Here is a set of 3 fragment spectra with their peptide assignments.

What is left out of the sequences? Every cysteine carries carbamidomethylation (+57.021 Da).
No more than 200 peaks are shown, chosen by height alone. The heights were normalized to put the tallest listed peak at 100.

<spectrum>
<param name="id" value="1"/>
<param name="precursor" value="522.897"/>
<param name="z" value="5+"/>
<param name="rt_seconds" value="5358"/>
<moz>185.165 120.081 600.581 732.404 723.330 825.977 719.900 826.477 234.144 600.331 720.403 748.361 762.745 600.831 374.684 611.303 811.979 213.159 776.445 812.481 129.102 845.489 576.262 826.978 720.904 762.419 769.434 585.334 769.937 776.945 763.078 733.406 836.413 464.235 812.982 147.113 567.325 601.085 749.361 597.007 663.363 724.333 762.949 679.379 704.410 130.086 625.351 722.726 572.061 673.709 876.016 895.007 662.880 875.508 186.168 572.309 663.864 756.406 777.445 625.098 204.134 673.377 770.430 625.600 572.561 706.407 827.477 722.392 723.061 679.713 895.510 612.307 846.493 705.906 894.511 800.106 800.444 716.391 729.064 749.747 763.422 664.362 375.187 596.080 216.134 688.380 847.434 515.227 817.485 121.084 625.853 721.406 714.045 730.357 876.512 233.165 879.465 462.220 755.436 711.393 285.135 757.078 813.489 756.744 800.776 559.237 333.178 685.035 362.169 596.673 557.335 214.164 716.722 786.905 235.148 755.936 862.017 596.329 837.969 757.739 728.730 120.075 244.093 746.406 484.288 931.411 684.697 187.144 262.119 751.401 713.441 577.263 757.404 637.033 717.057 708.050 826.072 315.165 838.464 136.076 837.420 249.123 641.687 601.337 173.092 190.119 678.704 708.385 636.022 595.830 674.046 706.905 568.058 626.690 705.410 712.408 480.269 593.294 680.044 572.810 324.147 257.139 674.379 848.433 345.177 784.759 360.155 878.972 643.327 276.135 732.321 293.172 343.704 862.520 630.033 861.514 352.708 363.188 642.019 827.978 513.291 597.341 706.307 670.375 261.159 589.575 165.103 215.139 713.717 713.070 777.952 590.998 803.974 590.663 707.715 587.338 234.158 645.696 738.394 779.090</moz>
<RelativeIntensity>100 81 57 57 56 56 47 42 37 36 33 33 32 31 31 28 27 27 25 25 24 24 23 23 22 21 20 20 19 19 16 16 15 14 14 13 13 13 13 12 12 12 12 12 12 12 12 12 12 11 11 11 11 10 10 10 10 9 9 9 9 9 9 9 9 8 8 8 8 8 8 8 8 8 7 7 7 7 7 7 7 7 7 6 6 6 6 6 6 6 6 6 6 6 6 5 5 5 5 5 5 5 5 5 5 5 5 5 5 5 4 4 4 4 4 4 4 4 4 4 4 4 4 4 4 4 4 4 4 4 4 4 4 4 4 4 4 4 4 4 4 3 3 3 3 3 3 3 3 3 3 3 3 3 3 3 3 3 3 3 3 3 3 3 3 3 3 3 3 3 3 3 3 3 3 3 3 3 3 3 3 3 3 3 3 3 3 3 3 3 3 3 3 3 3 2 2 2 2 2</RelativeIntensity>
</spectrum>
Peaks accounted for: 120.081 imm. F | 121.084 imm. F 13C | 129.102 y1-H2O | 130.086 y1-NH3 | 147.113 y1 | 173.092 y3-H2O 2+ | 185.165 a2 | 186.168 a2 13C | 213.159 b2 | 214.164 b2 13C | 216.134 y2-H2O | 234.144 y2 | 235.148 y2 13C | 345.177 y3-H2O | 363.188 y3 | 374.684 y6 2+ | 375.187 y6 2+ 13C | 464.235 y4 | 515.227 int(HFTE) | 593.294 y5-H2O | 611.303 y5 | 612.307 y5 13C | 643.327 y11 2+ | 728.730 y19 3+ | 729.064 y19 3+ 13C | 730.357 y6-H2O | 748.361 y6 | 749.361 y6 13C | 786.905 y13 2+ | 800.106 y21 3+ | 800.444 y21 3+ 13C | 800.776 y21 3+ 13C2 | 825.977 b15 2+ | 826.477 b15 2+ 13C | 826.978 b15 2+ 13C2 | 827.477 b15 2+ 13C3 | 847.434 y7 | 848.433 y7 13C
Candidate: LVITARSIAIMRPNNLVHFTESK
Confidence: 0.99
Monoisotopic mass: 2609.4476 Da

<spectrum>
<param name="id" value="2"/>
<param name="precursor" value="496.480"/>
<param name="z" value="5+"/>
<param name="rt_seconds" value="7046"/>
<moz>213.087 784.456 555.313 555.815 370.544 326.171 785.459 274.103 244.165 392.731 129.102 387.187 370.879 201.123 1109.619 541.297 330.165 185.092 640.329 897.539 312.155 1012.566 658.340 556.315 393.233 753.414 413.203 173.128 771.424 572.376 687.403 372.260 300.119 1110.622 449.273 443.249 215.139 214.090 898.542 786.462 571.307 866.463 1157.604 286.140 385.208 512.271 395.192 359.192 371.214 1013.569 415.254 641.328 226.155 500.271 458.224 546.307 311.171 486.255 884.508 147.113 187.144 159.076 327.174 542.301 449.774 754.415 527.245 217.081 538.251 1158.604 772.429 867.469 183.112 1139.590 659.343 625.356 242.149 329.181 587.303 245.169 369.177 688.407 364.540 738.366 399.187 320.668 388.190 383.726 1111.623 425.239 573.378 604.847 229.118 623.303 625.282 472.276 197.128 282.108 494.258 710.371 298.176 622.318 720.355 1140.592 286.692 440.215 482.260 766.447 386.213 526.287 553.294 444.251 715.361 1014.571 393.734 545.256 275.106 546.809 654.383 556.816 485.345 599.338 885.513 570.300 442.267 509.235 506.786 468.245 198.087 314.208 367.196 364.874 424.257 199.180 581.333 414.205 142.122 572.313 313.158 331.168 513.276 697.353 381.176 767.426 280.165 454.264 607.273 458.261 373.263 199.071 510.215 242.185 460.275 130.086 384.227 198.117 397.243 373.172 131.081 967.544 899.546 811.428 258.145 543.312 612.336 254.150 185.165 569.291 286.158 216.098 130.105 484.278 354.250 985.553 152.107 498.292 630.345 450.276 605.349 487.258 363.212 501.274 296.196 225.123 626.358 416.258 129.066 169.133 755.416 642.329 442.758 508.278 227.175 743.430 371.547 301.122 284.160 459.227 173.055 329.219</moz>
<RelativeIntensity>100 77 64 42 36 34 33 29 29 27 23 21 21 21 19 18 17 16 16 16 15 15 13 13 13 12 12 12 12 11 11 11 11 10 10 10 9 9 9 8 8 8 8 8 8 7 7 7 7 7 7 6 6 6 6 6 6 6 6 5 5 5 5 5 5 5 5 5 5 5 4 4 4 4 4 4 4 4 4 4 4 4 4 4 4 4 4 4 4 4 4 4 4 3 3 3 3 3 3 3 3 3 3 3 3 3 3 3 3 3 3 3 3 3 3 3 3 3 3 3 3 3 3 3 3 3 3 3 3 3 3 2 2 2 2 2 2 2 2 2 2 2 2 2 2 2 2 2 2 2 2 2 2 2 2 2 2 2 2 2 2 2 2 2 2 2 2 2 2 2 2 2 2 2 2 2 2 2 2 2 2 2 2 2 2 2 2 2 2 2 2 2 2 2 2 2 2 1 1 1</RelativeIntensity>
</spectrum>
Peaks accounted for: 129.102 y1-H2O | 130.086 y1-NH3 | 130.105 y1-H2O 13C | 131.081 int(TG-CO) | 147.113 y1 | 159.076 int(TG) | 169.133 int(VP-CO) | 173.055 int(GD) | 173.128 a2 | 183.112 b2-H2O | 185.092 int(PD-CO) | 187.144 int(LT-CO) | 197.128 int(VP) | 198.087 int(QS-H2O) | 199.071 int(SE-H2O) | 199.180 int(IL-CO) | 201.123 b2 | 213.087 int(PD) | 214.090 int(PD) 13C | 215.139 int(LT) | 216.098 int(QS) | 217.081 int(SE) | 226.155 y2-H2O | 227.175 int(IL) | 229.118 int(DI) | 242.149 int(IQ) | 242.185 int(LK) | 244.165 y2 | 245.169 y2 13C | 274.103 int(TGD) | 275.106 int(TGD) 13C | 282.108 int(PDS-H2O) | 286.140 int(GDI) | 286.692 y5 2+ | 296.196 int(SIL-H2O) | 300.119 int(PDS) | 301.122 int(PDS) 13C | 311.171 int(IQS-H2O) | 312.155 b3-H2O | 313.158 b3-H2O 13C | 314.208 int(SIL) | 326.171 int(PDL) | 327.174 int(PDL) 13C | 329.181 int(IQS) | 329.219 int(SLK) | 330.165 b3 | 331.168 b3 13C | 354.250 y3-H2O | 370.544 y10 3+ | 370.879 y10 3+ 13C | 371.214 y10 3+ 13C2 | 371.547 y10 3+ 13C3 | 372.260 y3 | 373.263 y3 13C | 383.726 y7-H2O 2+ | 384.227 y7-H2O 2+ 13C | 385.208 int(GDIV) | 386.213 int(GDIV) 13C | 387.187 int(LTGD) | 388.190 int(LTGD) 13C | 392.731 y7 2+ | 393.233 y7 2+ 13C | 393.734 y7 2+ 13C2 | 413.203 int(LPDS) | 414.205 int(LPDS) 13C | 415.254 a4 | 416.258 a4 13C | 425.239 b4-H2O | 442.267 int(IQSI) | 443.249 b4 | 444.251 b4 13C | 449.273 y8 2+ | 449.774 y8 2+ 13C | 450.276 y8 2+ 13C2 | 458.224 int(SEIQ) | 459.227 int(SEIQ) 13C | 485.345 y4 | 506.786 y9 2+ | 538.251 int(PDLPD) | 541.297 int(PDSLK) | 542.301 int(PDSLK) 13C | 543.312 a5 | 546.307 y10-H2O 2+ | 546.809 y10-H2O 2+ 13C | 553.294 b5-H2O | 555.313 y10 2+ | 555.815 y10 2+ 13C | 556.315 y10 2+ 13C2 | 556.816 y10 2+ 13C3 | 571.307 b5 | 572.313 b5 13C | 572.376 y5 | 573.378 y5 13C | 604.847 y11 2+ | 605.349 y11 2+ 13C | 625.282 int(PDLPDS) | 630.345 a6 | 640.329 b6-H2O | 641.328 b6-H2O 13C | 642.329 b6-H2O 13C2 | 658.340 b6 | 659.343 b6 13C | 687.403 y6 | 688.407 y6 13C | 743.430 a7 | 753.414 b7-H2O | 754.415 b7-H2O 13C | 755.416 b7-H2O 13C2 | 766.447 y7-H2O | 767.426 y7-NH3 | 771.424 b7 | 772.429 b7 13C | 784.456 y7 | 785.459 y7 13C | 786.462 y7 13C2 | 884.508 b8 | 885.513 b8 13C | 897.539 y8 | 898.542 y8 13C | 899.546 y8 13C2 | 967.544 b9-H2O | 985.553 b9 | 1012.566 y9 | 1013.569 y9 13C | 1014.571 y9 13C2 | 1109.619 y10 | 1110.622 y10 13C | 1111.623 y10 13C2 | 1139.590 b11-H2O | 1140.592 b11-H2O 13C | 1157.604 b11 | 1158.604 b11 13C
Candidate: ISEIQSILTGDIVPDLPDSLKPK
Confidence: 0.99
Monoisotopic mass: 2477.3629 Da

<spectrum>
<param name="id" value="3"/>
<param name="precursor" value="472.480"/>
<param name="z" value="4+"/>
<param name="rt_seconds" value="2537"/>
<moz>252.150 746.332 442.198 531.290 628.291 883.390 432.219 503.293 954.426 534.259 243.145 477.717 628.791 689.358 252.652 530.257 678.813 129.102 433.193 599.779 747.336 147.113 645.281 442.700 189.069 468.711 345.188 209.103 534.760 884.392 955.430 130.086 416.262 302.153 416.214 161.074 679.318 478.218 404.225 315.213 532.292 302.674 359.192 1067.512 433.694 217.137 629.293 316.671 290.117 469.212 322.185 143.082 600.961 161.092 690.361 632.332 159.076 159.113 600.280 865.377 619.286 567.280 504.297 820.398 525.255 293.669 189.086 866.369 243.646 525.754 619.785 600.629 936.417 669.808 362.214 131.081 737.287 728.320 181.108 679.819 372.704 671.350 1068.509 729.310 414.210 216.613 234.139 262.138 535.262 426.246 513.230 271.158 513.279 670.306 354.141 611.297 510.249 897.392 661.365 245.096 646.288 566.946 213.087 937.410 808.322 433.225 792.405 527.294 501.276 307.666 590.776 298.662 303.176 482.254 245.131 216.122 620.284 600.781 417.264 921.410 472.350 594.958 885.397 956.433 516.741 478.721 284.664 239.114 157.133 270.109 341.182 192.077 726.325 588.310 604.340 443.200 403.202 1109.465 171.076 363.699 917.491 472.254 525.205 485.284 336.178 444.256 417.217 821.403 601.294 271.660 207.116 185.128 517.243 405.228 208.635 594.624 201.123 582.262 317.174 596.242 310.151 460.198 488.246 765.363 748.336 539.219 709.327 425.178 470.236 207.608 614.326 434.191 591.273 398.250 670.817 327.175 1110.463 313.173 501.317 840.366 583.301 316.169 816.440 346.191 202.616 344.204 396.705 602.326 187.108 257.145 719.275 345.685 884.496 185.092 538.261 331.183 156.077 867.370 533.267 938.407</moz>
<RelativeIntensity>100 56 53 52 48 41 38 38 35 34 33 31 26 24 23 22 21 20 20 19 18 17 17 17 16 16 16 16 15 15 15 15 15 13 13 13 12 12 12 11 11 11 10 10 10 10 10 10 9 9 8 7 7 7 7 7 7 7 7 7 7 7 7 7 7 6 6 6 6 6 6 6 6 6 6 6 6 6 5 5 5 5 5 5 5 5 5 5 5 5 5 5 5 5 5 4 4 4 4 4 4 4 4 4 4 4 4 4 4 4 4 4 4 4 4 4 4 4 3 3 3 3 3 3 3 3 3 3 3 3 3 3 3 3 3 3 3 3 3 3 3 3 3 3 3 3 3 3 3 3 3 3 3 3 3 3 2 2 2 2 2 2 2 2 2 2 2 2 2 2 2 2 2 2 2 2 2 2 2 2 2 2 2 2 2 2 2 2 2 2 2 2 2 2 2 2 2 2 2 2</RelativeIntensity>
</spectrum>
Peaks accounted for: 129.102 y1-H2O | 130.086 y1-NH3 | 131.081 int(TG-CO) | 147.113 y1 | 157.133 int(LA-CO) | 159.076 int(TG) | 159.113 int(SV-CO) | 161.074 int(GM-CO) | 161.092 a2 | 171.076 b2-H2O | 181.108 int(AH-CO) | 185.092 int(PD-CO) | 185.128 int(LA) | 187.108 int(SV) | 189.069 int(GM) | 189.086 b2 | 201.123 int(VT) | 207.608 b4-H2O 2+ | 209.103 int(AH) | 213.087 int(PD) | 216.613 b4 2+ | 217.137 int(ML-CO) | 239.114 int(HT) | 245.131 int(ML) | 257.145 b5-H2O 2+ | 262.138 y2 | 270.109 int(GPD) | 290.117 int(TGM) | 302.153 int(GML) | 307.666 b6-H2O 2+ | 310.151 int(AHT) | 316.169 int(MLA) | 316.671 b6 2+ | 317.174 b6 2+ 13C | 322.185 int(LAH) | 327.175 b3-H2O | 336.178 b7-H2O 2+ | 341.182 y3-H2O | 345.188 b3 | 346.191 b3 13C | 354.141 int(HTD) | 359.192 y3 | 403.202 int(TGML) | 404.225 a4 | 405.228 a4 13C | 414.210 b4-H2O | 416.214 y4 | 417.217 y4 13C | 425.178 int(AHTD) | 432.219 b4 | 433.193 y8-H2O 2+ | 433.225 b4 13C | 433.694 y8-H2O 2+ 13C | 434.191 y8-H2O 2+ 13C2 | 442.198 y8 2+ | 442.700 y8 2+ 13C | 443.200 y8 2+ 13C2 | 444.256 int(TRSV) | 468.711 y9-H2O 2+ | 469.212 y9-H2O 2+ 13C | 477.717 y9 2+ | 478.218 y9 2+ 13C | 478.721 y9 2+ 13C2 | 503.293 a5 | 504.297 a5 13C | 510.249 b15 3+ | 513.230 y5-NH3 | 513.279 b5-H2O | 525.255 y10-H2O 2+ | 525.754 y10-H2O 2+ 13C | 530.257 y5 | 531.290 b5 | 532.292 b5 13C | 534.259 y10 2+ | 534.760 y10 2+ 13C | 535.262 y10 2+ 13C2 | 566.946 y16 3+ | 567.280 y16 3+ 13C | 590.776 y11-H2O 2+ | 591.273 y11-H2O 2+ 13C | 599.779 y11 2+ | 600.280 y11 2+ 13C | 600.629 y17 3+ | 600.781 y11 2+ 13C2 | 600.961 y17 3+ 13C | 601.294 y17 3+ 13C2 | 604.340 a6 | 614.326 b6-H2O | 619.286 y12-H2O 2+ | 619.785 y12-H2O 2+ 13C | 620.284 y12-H2O 2+ 13C2 | 628.291 y12 2+ | 628.791 y12 2+ 13C | 629.293 y12 2+ 13C2 | 632.332 b6 | 645.281 y6 | 646.288 y6 13C | 661.365 a7 | 669.808 y13-H2O 2+ | 670.306 y13-H2O 2+ 13C | 671.350 b7-H2O | 678.813 y13 2+ | 679.318 y13 2+ 13C | 679.819 y13 2+ 13C2 | 689.358 b7 | 690.361 b7 13C | 728.320 y7-H2O | 729.310 y7-NH3 | 746.332 y7 | 747.336 y7 13C | 748.336 y7 13C2 | 792.405 a8 | 820.398 b8 | 821.403 b8 13C | 865.377 y8-H2O | 866.369 y8-NH3 | 867.370 y8-NH3 13C | 883.390 y8 | 884.392 y8 13C | 885.397 y8 13C2 | 936.417 y9-H2O | 954.426 y9 | 955.430 y9 13C | 956.433 y9 13C2 | 1067.512 y10 | 1068.509 y10 13C
Candidate: STRSVTGMLAHTDNGPDK
Confidence: 0.99
Monoisotopic mass: 1885.8952 Da

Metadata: Enzymatic digestion was performed using trypsin. Mass spectrometer: Orbitrap Exploris 480. Fragmentation method: HCD.